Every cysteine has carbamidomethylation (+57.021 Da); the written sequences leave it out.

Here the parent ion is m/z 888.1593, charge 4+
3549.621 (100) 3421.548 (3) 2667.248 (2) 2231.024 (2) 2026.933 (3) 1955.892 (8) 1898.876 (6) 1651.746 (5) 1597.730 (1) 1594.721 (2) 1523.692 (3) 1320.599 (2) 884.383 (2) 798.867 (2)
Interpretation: GAP[+15.9949]GDRGEAGPP[+15.9949]GPAGFAGP[+15.9949]P[+15.9949]GADGQP[+15.9949]GAKGEP[+15.9949]GDTGVK, speculative
Precursor neutral mass: 3548.608 Da
Fragment annotation:
m/z 3549.621: precursor
m/z 1955.892: y21
m/z 1898.876: y20
m/z 1651.746: b19
m/z 2026.933: y22
m/z 1523.692: b17
m/z 3421.548: y37
m/z 1594.721: b18
m/z 884.383: b10
m/z 2231.024: y24
m/z 1597.730: y17-H2O

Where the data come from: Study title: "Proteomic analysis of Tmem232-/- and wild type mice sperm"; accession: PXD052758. The biological material was derived from Mus musculus. Conditions of this sample: material: sperm from caudal epididymis; time: 8 weeks old; multiplexed genotypes: Tmem232 knockout and wild type. Protease: trypsin. MS used: timsTOF Pro. These are deconvoluted peaks, so an ion of higher charge, the precursor included, can appear at its 1+ m/z.